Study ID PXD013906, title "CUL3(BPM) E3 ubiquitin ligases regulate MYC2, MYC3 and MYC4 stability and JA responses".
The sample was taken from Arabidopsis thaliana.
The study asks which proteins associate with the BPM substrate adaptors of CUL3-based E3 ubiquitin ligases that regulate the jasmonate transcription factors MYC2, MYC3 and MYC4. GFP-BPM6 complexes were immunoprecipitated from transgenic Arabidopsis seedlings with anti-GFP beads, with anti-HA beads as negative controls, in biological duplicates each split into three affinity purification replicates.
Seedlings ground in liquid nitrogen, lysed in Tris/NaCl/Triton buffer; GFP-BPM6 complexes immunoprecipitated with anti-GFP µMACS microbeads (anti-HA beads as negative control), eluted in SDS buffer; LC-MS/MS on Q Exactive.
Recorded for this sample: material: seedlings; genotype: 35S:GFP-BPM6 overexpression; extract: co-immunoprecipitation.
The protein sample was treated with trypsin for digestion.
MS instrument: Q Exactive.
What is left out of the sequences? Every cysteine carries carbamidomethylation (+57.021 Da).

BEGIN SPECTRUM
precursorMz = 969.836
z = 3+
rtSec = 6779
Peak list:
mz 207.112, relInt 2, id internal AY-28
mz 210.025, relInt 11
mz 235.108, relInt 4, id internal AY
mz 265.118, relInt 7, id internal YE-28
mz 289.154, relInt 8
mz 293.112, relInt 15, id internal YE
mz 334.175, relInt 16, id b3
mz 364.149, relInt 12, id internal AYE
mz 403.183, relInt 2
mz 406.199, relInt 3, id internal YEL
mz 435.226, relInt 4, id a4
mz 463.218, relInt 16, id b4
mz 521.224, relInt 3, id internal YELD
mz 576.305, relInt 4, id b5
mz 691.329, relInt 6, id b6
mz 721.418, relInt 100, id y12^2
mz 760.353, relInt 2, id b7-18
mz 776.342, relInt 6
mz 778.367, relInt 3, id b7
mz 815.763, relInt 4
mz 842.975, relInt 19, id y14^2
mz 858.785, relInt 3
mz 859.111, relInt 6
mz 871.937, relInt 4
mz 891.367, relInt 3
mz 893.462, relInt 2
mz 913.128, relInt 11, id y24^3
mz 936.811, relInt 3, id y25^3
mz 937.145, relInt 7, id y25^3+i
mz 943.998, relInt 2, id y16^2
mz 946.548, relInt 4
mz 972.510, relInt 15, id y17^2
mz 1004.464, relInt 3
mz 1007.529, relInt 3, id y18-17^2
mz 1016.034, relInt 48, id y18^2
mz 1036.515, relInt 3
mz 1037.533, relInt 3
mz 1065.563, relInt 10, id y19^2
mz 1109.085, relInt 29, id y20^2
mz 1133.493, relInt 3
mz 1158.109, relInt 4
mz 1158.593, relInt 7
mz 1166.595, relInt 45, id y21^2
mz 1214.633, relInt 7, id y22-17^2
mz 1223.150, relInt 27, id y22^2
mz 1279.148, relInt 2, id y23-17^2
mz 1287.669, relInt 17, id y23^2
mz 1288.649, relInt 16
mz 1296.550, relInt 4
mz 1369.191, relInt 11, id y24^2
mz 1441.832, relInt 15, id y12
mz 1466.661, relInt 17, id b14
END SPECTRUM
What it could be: {"VAYELDSVSGSDKDPNREFLLLQGVR": "90%"}
Elemental formula: C127H203N35O43
Calculated monoisotopic mass: 2906.4774 Da
Order not fixed by the main ion series: S11-D12, K13-D14, P15-R26